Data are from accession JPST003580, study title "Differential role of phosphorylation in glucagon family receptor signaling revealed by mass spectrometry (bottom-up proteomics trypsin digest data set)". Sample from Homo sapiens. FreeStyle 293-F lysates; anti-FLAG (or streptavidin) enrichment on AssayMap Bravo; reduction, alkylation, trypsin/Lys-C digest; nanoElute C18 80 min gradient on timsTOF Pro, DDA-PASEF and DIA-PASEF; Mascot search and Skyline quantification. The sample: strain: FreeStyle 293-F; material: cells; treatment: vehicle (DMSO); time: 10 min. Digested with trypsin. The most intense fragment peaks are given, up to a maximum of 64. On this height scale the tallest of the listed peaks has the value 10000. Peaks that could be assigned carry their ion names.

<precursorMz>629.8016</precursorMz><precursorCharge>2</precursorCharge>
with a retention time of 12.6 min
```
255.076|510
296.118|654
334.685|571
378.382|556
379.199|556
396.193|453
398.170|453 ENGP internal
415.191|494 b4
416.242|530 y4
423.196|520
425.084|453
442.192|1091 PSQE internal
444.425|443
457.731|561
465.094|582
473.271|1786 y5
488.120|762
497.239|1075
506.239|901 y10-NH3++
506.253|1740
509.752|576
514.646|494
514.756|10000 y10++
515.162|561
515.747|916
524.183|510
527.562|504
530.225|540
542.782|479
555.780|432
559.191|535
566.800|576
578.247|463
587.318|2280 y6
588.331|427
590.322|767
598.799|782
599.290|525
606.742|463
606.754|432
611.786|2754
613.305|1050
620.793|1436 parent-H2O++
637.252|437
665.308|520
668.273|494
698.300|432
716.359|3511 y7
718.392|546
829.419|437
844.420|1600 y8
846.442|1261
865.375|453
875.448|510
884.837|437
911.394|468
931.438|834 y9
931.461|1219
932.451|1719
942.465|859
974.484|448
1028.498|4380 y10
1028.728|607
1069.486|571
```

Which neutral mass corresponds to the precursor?
The value is 1257.589 Da, the product of (m/z − 1.00728) and 2.

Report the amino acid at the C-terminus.
K, that is, lysine.

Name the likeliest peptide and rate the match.
ETPSQENGPTAK, probability 99%

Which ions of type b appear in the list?
b4.

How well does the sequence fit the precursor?
The calculated m/z is 629.7991, so the error is +3.9 ppm.

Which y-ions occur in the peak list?
y4, y5, y6, y7, y8, y9 and y10.